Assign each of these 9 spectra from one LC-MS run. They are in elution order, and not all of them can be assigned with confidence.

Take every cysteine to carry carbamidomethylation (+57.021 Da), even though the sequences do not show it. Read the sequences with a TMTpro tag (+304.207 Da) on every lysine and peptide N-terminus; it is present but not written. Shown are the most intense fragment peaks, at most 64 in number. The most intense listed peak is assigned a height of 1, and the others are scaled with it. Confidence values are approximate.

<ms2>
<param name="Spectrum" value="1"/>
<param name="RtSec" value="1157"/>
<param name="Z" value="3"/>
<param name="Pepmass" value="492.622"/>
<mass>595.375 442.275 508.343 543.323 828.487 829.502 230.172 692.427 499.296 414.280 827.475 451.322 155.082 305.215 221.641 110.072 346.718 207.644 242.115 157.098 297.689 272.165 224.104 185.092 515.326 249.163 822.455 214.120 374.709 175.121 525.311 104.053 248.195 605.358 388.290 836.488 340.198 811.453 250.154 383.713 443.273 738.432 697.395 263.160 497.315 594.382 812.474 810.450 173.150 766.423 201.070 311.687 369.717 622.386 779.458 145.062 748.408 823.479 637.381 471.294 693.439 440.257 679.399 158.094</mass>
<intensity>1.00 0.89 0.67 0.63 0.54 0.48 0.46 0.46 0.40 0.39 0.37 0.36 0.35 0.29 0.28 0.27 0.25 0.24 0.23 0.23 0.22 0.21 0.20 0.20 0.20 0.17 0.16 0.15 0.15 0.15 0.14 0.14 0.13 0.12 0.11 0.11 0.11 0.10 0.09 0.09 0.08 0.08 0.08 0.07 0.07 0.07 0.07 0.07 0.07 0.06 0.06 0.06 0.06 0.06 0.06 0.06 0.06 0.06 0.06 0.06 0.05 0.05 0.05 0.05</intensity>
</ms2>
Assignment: HTPGSPSGK 0.99
What each peak is: imm(H) 110.072, int. GS 145.062, int. PG 155.082, int. SP-CO 157.098, int. SP 185.092, b1++ 221.641, int. PGS-H2O 224.104, int. PGS 242.115, b2-H2O++ 263.160, b2++ 272.165, tag ion 305.215, b3-H2O++ 311.687, b4-H2O++ 340.198, y4++ 346.718, b5-H2O++ 383.713, a1 414.280, b1 442.275, y1 451.322, y2 508.343, a2 515.326, b2-H2O 525.311, b2 543.323, y3 595.375, y4 692.427, b4 697.395, p++ 738.432, b5-H2O 766.423, y5 779.458, y6 836.488

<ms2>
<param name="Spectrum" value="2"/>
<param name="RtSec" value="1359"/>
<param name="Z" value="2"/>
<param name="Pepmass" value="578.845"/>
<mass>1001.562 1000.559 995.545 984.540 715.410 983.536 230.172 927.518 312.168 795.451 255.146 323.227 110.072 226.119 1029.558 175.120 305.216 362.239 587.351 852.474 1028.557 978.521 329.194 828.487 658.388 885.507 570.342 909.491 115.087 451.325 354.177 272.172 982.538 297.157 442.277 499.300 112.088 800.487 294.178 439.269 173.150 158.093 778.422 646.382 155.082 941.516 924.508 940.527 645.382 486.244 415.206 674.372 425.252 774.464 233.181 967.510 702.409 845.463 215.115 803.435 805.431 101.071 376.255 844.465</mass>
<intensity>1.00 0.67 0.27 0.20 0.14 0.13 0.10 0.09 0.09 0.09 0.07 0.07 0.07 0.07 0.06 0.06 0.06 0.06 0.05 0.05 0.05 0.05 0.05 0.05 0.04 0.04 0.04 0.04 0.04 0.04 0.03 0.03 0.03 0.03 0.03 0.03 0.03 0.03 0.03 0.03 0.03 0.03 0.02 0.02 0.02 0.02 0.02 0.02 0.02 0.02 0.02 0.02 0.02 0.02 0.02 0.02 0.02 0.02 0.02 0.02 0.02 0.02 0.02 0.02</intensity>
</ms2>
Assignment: GPQAGLGPR 0.99
What each peak is: imm(Q) 101.071, imm(R-NH3) 112.088, y1-NH3 158.093, y1 175.120, y2-NH3 255.146, y2 272.172, int. PQA 297.157, tag ion 305.216, y3-NH3 312.168, y3 329.194, int. PQAG 354.177, b1 362.239, y4-NH3 425.252, y4 442.277, y5 499.300, y6 570.342, b3 587.351, b4 658.388, b5 715.410, y8-NH3 778.422, y8 795.451, b6 828.487, b7 885.507

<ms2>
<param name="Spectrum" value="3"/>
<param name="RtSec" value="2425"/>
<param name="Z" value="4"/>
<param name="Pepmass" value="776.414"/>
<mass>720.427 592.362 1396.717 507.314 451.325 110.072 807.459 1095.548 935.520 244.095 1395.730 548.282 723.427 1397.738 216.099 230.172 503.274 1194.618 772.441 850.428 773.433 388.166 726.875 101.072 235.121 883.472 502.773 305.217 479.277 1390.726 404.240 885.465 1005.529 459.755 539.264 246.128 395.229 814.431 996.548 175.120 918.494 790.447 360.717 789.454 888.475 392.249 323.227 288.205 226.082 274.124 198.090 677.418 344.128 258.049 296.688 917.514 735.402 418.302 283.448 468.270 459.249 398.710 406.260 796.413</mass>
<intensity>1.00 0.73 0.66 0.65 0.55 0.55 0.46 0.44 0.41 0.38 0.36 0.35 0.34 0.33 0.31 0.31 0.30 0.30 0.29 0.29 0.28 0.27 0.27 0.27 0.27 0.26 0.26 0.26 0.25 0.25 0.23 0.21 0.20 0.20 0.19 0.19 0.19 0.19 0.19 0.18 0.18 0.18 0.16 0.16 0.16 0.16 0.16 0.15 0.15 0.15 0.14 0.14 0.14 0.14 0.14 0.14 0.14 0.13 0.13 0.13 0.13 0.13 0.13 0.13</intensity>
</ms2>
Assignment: TTPMDSTGVPHVLEHTVLCGSQK 0.99
What each peak is: imm(Q) 101.072, imm(H) 110.072, tag ion 305.217, int. PMD 344.128, b1 406.260, y1 451.325, b2 507.314, y4 723.427, b4 735.402, b5 850.428, y5 883.472, b14++ 885.465, y6 996.548, b8 1095.548, b9 1194.618

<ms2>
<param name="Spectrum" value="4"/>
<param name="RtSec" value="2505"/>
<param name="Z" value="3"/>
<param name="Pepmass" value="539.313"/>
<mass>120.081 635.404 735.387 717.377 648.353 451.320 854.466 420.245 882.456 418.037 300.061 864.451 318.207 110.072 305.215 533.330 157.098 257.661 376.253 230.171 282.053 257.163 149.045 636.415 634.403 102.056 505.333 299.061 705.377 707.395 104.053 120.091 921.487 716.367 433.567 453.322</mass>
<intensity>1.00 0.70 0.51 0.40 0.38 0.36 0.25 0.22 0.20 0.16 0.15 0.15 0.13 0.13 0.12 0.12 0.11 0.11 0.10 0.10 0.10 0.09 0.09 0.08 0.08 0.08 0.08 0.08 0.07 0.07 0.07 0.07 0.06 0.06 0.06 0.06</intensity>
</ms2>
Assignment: DIDSFVPSK 0.99
What each peak is: imm(F) 120.081, tag ion 305.215, y3++ 318.207, b1 420.245, y1 451.320, a2 505.333, b2 533.330, y3 635.404, b3 648.353, a4 707.395, b4-H2O 717.377, b4 735.387, b5-H2O 864.451, b5 882.456

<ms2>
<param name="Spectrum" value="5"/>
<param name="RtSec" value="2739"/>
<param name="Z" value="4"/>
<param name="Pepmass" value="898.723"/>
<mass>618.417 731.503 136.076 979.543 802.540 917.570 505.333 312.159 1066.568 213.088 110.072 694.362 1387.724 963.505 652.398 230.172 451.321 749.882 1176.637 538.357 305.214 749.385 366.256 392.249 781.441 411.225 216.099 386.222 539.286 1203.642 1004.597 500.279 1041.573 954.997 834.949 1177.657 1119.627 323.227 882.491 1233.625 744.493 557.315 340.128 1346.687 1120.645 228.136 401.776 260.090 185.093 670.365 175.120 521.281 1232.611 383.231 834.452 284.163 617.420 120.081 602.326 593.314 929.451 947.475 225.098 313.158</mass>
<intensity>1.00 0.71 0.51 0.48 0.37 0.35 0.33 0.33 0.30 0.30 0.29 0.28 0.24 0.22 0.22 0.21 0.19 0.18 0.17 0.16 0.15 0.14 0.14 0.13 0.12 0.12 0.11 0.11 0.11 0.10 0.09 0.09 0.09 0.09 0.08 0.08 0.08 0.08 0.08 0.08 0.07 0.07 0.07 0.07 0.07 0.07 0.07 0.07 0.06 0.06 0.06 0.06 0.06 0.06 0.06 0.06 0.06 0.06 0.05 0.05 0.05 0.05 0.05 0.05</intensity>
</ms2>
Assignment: SLLLADSNGYTNLPDVVQPSHSPTENSK 0.90
What each peak is: imm(H) 110.072, imm(Y) 136.076, int. PS 185.093, int. PD 213.088, int. TN 216.099, int. SH 225.098, int. NL 228.136, tag ion 305.214, int. PDV 312.159, b1 392.249, int. PDVV 411.225, y1 451.321, b2 505.333, y2 538.357, int. PDVVQ 539.286, y8-H2O++ 593.314, y8++ 602.326, b3 618.417, y3 652.398, y10++ 694.362, b4 731.503, y11-H2O++ 749.385, y11-NH3++ 749.882, y4 781.441, b5 802.540, y5 882.491, b6 917.570, y15-NH3++ 954.997, y15++ 963.505, y6 979.543, b7 1004.597, y7 1066.568, y8 1203.642, y10 1387.724

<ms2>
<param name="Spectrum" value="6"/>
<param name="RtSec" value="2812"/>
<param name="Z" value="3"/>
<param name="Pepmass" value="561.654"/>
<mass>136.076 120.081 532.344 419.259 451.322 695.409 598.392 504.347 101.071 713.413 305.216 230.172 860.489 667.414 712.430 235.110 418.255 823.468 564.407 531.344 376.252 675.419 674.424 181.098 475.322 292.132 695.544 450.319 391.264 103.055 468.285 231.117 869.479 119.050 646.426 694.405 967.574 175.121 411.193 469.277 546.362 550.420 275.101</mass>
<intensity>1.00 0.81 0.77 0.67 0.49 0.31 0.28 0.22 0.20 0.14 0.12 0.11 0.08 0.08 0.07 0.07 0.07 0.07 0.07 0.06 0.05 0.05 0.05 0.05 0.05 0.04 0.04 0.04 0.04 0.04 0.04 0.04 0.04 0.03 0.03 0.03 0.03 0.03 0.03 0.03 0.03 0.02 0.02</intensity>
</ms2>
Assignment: NIYQFDFK 0.99
What each peak is: imm(Q) 101.071, imm(F) 120.081, imm(Y) 136.076, int. YQ 292.132, tag ion 305.216, a1 391.264, b1 419.259, y1 451.322, a2 504.347, b2 532.344, y2 598.392, a3 667.414, b3 695.409, y3 713.413, b4 823.468, y4 860.489

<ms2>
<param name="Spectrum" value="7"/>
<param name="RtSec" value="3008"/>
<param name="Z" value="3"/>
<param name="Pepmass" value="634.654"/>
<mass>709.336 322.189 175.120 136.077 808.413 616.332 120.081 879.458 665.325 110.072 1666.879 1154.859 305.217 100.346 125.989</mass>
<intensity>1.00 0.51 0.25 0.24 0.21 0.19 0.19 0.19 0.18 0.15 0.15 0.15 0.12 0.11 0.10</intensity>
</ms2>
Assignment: DSSDVSQTLLDDFR 0.90
What each peak is: imm(F) 120.081, y1 175.120, tag ion 305.217, y2 322.189, y5 665.325, b4 709.336, b5 808.413, y7 879.458

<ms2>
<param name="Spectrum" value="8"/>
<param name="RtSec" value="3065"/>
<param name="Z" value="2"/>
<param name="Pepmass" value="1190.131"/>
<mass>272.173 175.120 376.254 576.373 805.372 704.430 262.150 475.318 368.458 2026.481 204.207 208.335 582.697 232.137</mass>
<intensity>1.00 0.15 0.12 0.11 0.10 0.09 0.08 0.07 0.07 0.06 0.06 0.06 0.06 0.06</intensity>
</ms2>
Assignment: AVTQISVDLIDDYPASDPR 0.90
What each peak is: y1 175.120, y2 272.173, b1 376.254, b2 475.318, b3 576.373, b4 704.430

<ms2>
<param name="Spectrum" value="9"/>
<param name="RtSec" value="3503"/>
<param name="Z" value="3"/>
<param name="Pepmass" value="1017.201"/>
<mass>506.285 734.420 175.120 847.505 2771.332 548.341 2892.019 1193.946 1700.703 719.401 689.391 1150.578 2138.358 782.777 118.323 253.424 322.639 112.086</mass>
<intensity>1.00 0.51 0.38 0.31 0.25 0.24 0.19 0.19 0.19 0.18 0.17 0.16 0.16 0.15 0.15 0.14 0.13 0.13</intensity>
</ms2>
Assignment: TAAWLLTMNAQLLEDEGLGPDPPHR 0.60; none of these 0.40
What each peak is: imm(R-NH3) 112.086, y1 175.120, y4 506.285, b3 548.341, b4 734.420, b5 847.505

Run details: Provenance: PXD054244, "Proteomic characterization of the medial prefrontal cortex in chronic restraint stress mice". The sample was sourced from Mus musculus. Experimental condition: material: medial prefrontal cortex. Protein cleavage by trypsin. Instrument: Orbitrap Fusion Lumos.